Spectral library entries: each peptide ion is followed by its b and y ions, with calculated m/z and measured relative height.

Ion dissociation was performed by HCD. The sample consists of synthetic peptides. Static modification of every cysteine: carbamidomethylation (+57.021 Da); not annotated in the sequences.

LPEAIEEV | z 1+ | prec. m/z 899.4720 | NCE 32
mz=118.086 int=2 "y1"
mz=211.144 int=19 "b2"
mz=247.129 int=2 "y2"
mz=340.187 int=27 "b3"
mz=376.171 int=2 "y3"
mz=411.224 int=100 "b4"
mz=489.255 int=1 "y4"
mz=524.308 int=24 "b5"
mz=653.350 int=19 "b6"
mz=782.393 int=10 "b7"
mz=786.388 int=9 "y7"

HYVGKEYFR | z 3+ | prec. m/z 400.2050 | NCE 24
mz=175.119 int=5 "y1"
mz=293.161 int=2 "b5^2+"
mz=301.130 int=10 "b2"
mz=322.187 int=7 "y2"
mz=357.682 int=7 "b6^2+"
mz=371.698 int=1 "y5^2+"
mz=400.198 int=100 "b3"
mz=439.214 int=2 "b7^2+"
mz=449.743 int=6 "y7^2+"
mz=457.219 int=10 "b4"
mz=485.251 int=20 "y3"
mz=531.274 int=9 "y8^2+"
mz=585.314 int=3 "b5"
mz=614.293 int=18 "y4"
mz=799.410 int=5 "y6"

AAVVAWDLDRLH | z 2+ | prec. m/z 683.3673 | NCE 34
mz=143.081 int=20 "b2"
mz=156.077 int=25 "y1"
mz=242.150 int=100 "b3"
mz=269.161 int=5 "y2"
mz=341.218 int=24 "b4"
mz=412.255 int=9 "b5"
mz=425.262 int=20 "y3"
mz=477.743 int=10 "y7^2+"
mz=513.262 int=11 "y8^2+"
mz=540.289 int=10 "y4"
mz=562.796 int=7 "y9^2+"
mz=612.330 int=2 "y10^2+"
mz=653.373 int=36 "y5"
mz=768.400 int=43 "y6"
mz=954.479 int=60 "y7"
mz=1025.516 int=73 "y8"
mz=1097.574 int=6 "b10"
mz=1124.585 int=29 "y9"
mz=1210.658 int=3 "b11"
mz=1223.653 int=3 "y10"

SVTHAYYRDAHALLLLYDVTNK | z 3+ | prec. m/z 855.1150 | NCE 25
mz=147.113 int=11 "y1"
mz=187.108 int=8 "b2"
mz=261.156 int=8 "y2"
mz=362.203 int=14 "y3"
mz=461.272 int=17 "y4"
mz=496.251 int=11 "b5"
mz=651.305 int=39 "b11^2+"
mz=686.823 int=81 "b12^2+"
mz=735.919 int=19 "y13^2+"
mz=739.362 int=56 "y6"
mz=743.365 int=69 "b13^2+"
mz=793.433 int=42 "y14^2+"
mz=799.907 int=100 "b14^2+"
mz=852.446 int=44 "y7"
mz=856.449 int=81 "b15^2+"
mz=912.991 int=33 "b16^2+"
mz=965.530 int=53 "y8"
mz=994.523 int=11 "b17^2+"
mz=1034.547 int=8 "y17^2+"
mz=1052.036 int=31 "b18^2+"
mz=1070.065 int=19 "y18^2+"
mz=1078.614 int=33 "y9"
mz=1093.506 int=25 "b9"
mz=1101.571 int=22 "b19^2+"
mz=1189.119 int=22 "y20^2+"
mz=1191.698 int=19 "y10"
mz=1262.735 int=11 "y11"

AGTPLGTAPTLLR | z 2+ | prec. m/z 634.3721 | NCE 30
mz=175.119 int=5 "y1"
mz=230.114 int=6 "b3"
mz=288.203 int=2 "y2"
mz=327.166 int=1 "b4"
mz=440.250 int=7 "b5"
mz=519.819 int=66 "y10^2+"
mz=570.343 int=6 "y11^2+"
mz=599.388 int=41 "y5"
mz=670.425 int=22 "y6"
mz=771.472 int=19 "y7"
mz=828.494 int=100 "y8"
mz=941.578 int=31 "y9"
mz=1038.631 int=23 "y10"

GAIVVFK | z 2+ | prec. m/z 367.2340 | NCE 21
mz=129.066 int=23 "b2"
mz=147.113 int=9 "y1"
mz=242.150 int=22 "b3"
mz=294.181 int=26 "y2"
mz=303.205 int=45 "y5^2+"
mz=338.723 int=2 "y6^2+"
mz=341.218 int=6 "b4"
mz=393.250 int=47 "y3"
mz=440.287 int=1 "b5"
mz=492.318 int=100 "y4"
mz=605.402 int=76 "y5"

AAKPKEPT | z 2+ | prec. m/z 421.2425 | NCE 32
mz=120.066 int=38 "y1"
mz=143.081 int=23 "b2"
mz=217.118 int=100 "y2"
mz=271.176 int=30 "b3"
mz=346.161 int=10 "y3"
mz=350.205 int=10 "y6^2+"
mz=571.309 int=79 "y5"
mz=625.367 int=19 "b6"
mz=699.404 int=21 "y6"
mz=770.441 int=7 "y7"